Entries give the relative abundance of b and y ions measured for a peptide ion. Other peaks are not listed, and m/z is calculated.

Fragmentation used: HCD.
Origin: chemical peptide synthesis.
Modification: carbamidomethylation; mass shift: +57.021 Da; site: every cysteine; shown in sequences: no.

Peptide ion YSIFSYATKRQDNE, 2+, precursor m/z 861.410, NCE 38
148.060 = 3 (y1),
251.103 = 100 (b2),
262.103 = 3 (y2),
364.187 = 9 (b3),
445.720 = 3 (y7 2+),
481.239 = 5 (y8 2+),
505.189 = 2 (y4),
511.255 = 5 (b4),
562.770 = 8 (y9 2+),
598.287 = 2 (b5),
606.286 = 12 (y10 2+),
661.290 = 25 (y5),
673.349 = 1 (b11 2+),
679.820 = 10 (y11 2+),
736.362 = 2 (y12 2+),
779.878 = 3 (y13 2+),
789.385 = 20 (y6),
890.433 = 41 (y7),
933.435 = 3 (b8),
961.470 = 69 (y8),
1124.533 = 49 (y9),
1211.565 = 95 (y10),
1358.634 = 66 (y11),
1471.718 = 8 (y12),
1558.750 = 4 (y13)

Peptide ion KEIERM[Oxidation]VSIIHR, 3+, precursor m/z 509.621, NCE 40
175.119 = 100 (y1),
258.145 = 4 (b2),
312.178 = 21 (y2),
328.690 = 4 (b5 2+),
425.262 = 28 (y3),
514.295 = 4 (y8 2+),
538.346 = 17 (y4),
551.800 = 2 (b9 2+),
578.816 = 4 (y9 2+),
608.342 = 4 (b10 2+),
625.378 = 34 (y5),
635.358 = 21 (y10 2+),
656.373 = 15 (b5),
699.880 = 23 (y11 2+),
724.446 = 13 (y6)

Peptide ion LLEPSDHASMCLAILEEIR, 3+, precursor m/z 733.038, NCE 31
175.119 = 13 (y1),
227.175 = 91 (b2),
288.203 = 28 (y2),
330.190 = 5 (y5 2+),
356.218 = 21 (b3),
386.732 = 3 (y6 2+),
417.246 = 17 (y3),
546.288 = 53 (y4),
621.268 = 14 (b11 2+),
659.372 = 100 (y5),
677.810 = 5 (b12 2+),
713.329 = 8 (b13 2+),
771.892 = 11 (y13 2+),
772.456 = 72 (y6),
792.389 = 8 (b7),
829.405 = 4 (y14 2+),
843.493 = 72 (y7),
863.426 = 3 (b8),
872.921 = 6 (y15 2+),
921.448 = 84 (y16 2+),
950.458 = 4 (b9),
956.578 = 20 (y8),
985.969 = 17 (y17 2+),
1042.511 = 7 (y18 2+),
1081.498 = 6 (b10),
1116.608 = 15 (y9),
1241.529 = 10 (b11),
1247.649 = 6 (y10),
1334.681 = 17 (y11),
1354.613 = 2 (b12),
1405.718 = 9 (y12),
1425.650 = 7 (b13)

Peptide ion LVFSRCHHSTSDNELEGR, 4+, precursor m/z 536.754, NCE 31
175.119 = 9 (y1),
213.160 = 8 (b2),
232.140 = 36 (y2),
237.637 = 7 (y4 2+),
361.183 = 100 (y3),
474.267 = 55 (y4),
514.569 = 3 (b13 3+),
519.259 = 5 (b8 2+),
557.583 = 3 (b14 3+),
562.775 = 7 (b9 2+),
603.310 = 8 (y5),
613.298 = 5 (b10 2+),
644.619 = 3 (y16 3+),
714.328 = 40 (b12 2+),
717.353 = 1 (y6),
771.349 = 63 (b13 2+),
835.871 = 49 (b14 2+),
900.451 = 9 (b7),
1037.510 = 5 (b8)

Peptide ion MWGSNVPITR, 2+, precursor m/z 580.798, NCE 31
175.119 = 8 (y1),
276.167 = 2 (y2),
318.127 = 20 (b2),
375.149 = 5 (b3),
389.251 = 1 (y3),
486.303 = 42 (y4),
515.277 = 6 (y9 2+),
585.372 = 7 (y5),
675.292 = 2 (b6),
699.415 = 9 (y6),
786.447 = 13 (y7),
843.468 = 100 (y8),
1029.548 = 11 (y9)

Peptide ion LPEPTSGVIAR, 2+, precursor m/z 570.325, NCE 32
175.119 = 3 (y1),
211.144 = 17 (b2),
246.156 = 3 (y2),
340.187 = 15 (b3),
359.240 = 5 (y3),
400.735 = 41 (y8 2+),
458.309 = 1 (y4),
513.783 = 27 (y10 2+),
515.330 = 7 (y5),
602.362 = 11 (y6),
703.410 = 10 (y7),
800.462 = 100 (y8),
929.505 = 26 (y9),
1026.558 = 7 (y10)

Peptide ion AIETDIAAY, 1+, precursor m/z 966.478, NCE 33
182.081 = 7 (y1),
185.128 = 57 (b2),
253.118 = 9 (y2),
314.171 = 38 (b3),
324.155 = 2 (y3),
415.219 = 12 (b4),
530.246 = 100 (b5),
643.330 = 19 (b6),
714.367 = 12 (b7),
785.404 = 2 (b8)

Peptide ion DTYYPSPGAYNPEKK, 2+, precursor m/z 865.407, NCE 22
147.113 = 2 (y1),
217.082 = 2 (b2),
275.208 = 6 (y2),
380.145 = 50 (b3),
501.303 = 7 (y4),
502.264 = 6 (y9 2+),
543.209 = 25 (b4),
545.780 = 1 (y10 2+),
594.306 = 50 (y11 2+),
615.346 = 3 (y5),
640.261 = 2 (b5),
675.838 = 31 (y12 2+),
727.293 = 3 (b6),
757.370 = 9 (y13 2+),
778.409 = 2 (y6),
807.894 = 15 (y14 2+),
849.446 = 1 (y7),
881.368 = 1 (b8),
1003.521 = 16 (y9),
1090.553 = 7 (y10),
1115.468 = 1 (b10),
1187.605 = 100 (y11),
1229.511 = 3 (b11),
1350.669 = 6 (y12),
1455.606 = 2 (b13)

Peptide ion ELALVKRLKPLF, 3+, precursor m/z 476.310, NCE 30
166.086 = 41 (y1),
243.134 = 5 (b2),
279.170 = 4 (y2),
314.171 = 2 (b3),
376.223 = 16 (y3),
387.255 = 2 (y6 2+),
451.303 = 18 (y7 2+),
500.837 = 49 (y8 2+),
557.379 = 39 (y9 2+),
574.879 = 1 (b10 2+),
592.898 = 100 (y10 2+),
631.421 = 5 (b11 2+),
649.440 = 10 (y11 2+),
773.503 = 2 (y6),
901.598 = 2 (y7),
1000.667 = 1 (y8)

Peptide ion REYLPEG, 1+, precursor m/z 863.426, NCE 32
205.082 = 3 (y2),
286.151 = 29 (b2),
302.135 = 100 (y3),
415.219 = 14 (y4),
449.214 = 26 (b3),
562.298 = 49 (b4),
659.351 = 6 (b5),
788.394 = 63 (b6)

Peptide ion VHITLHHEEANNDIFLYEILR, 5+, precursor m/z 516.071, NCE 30
175.119 = 18 (y1),
201.147 = 3 (y3 2+),
237.135 = 27 (b2),
288.203 = 22 (y2),
347.200 = 5 (y5 2+),
350.219 = 10 (b3),
366.189 = 3 (b9 3+),
401.287 = 40 (y3),
419.738 = 3 (b7 2+),
427.883 = 3 (b11 3+),
465.897 = 3 (b12 3+),
484.259 = 4 (b8 2+),
504.239 = 15 (b13 3+),
530.330 = 54 (y4),
548.780 = 14 (b9 2+),
564.350 = 1 (b5),
584.299 = 13 (b10 2+),
641.320 = 19 (b11 2+),
693.393 = 65 (y5),
698.342 = 14 (b12 2+),
701.409 = 4 (b6),
755.855 = 100 (b13 2+),
806.477 = 25 (y6),
812.397 = 22 (b14 2+),
885.932 = 11 (b15 2+),
953.545 = 12 (y7),
967.511 = 1 (b8)